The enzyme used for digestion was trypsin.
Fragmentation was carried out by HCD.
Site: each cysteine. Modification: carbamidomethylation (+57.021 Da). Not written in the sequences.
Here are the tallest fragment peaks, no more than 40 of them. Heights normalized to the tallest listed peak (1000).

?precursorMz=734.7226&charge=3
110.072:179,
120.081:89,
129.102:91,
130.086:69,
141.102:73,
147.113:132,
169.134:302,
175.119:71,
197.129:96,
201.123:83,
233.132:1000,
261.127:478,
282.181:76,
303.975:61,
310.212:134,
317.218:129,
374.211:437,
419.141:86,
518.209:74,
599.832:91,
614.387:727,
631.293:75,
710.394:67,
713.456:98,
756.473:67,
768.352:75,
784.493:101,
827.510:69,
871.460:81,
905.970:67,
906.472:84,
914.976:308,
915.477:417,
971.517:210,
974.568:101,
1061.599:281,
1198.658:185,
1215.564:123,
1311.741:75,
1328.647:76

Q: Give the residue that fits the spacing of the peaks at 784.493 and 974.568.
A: Between the peaks lies a gap of 190.075, matching tryptophan (W) with oxidation to kynurenine, for which the residue mass is 190.074.

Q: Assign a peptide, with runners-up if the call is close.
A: M[+15.9949]LISSEDVLHSW[+3.9949]AVPSLGLK, good, 90%

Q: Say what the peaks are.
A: a2 233.132 | y6 614.387 | b2 261.127 | b3 374.211 | y17++ isotope 915.477 | y17++ 914.976 | y10 1061.599 | y18++ 971.517 | y11 1198.658 | imm. H 110.072 | b3-CH4SO 310.212 | y1 147.113 | y3 317.218 | y8 784.493 | y9 974.568 | y7 713.456 | b2-CH4SO 197.129 | y11++ 599.832 | y1-H2O 129.102 | internal SSED 419.141 | y17-H2O++ isotope 906.472 | internal IS 201.123 | y16++ 871.460 | y12 1311.741 | y1-NH3 130.086 | y17-H2O++ 905.970

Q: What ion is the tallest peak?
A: The peak at m/z 233.132 belongs to a2, i.e. the first 2 residues (ML), charge 1+, minus CO.

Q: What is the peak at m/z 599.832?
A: The ion y11++ gives the peak at m/z 599.832; it corresponds to the last 11 residues (HSWAVPSLGLK), charge 2+.

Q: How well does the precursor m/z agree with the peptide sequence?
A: The calculated m/z equals 734.7207; accordingly, the error equals +2.6 ppm.